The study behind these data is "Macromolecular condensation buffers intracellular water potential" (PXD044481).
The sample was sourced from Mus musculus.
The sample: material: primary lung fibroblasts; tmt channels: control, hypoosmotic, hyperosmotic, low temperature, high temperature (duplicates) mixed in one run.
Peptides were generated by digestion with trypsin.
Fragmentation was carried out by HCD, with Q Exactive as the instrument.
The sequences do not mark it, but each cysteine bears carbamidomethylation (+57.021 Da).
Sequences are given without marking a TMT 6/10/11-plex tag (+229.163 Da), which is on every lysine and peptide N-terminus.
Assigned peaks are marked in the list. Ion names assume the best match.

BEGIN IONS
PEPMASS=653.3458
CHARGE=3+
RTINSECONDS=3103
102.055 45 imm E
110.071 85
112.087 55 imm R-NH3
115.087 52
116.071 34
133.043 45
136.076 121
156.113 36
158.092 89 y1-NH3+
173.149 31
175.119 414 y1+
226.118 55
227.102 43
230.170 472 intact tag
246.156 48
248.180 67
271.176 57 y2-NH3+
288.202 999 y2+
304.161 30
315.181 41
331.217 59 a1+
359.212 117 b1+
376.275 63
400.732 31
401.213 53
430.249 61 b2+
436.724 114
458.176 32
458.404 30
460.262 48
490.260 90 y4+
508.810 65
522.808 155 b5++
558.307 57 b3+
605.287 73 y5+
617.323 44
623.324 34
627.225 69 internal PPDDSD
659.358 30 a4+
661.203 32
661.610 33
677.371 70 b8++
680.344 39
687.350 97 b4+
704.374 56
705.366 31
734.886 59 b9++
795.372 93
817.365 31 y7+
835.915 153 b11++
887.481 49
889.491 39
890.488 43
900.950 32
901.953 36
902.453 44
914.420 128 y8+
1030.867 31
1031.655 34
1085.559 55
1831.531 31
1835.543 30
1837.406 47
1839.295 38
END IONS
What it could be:
#1 EAQEKPPDDSDLR, firm
Modified residues: only the fixed ones
Calculated monoisotopic mass: 1957.0158 Da
Mass error: -0.1 ppm
Intensity explained: 63%
Backbone bonds with an ion: 10 of 12
Protein: Rho GTPase-activating protein 18 (Arhgap18, Q8K0Q5)
Residues: 178-190
Observed mass: 1957.016 Da
Order not fixed by the main ion series: P7-D8, S10-D11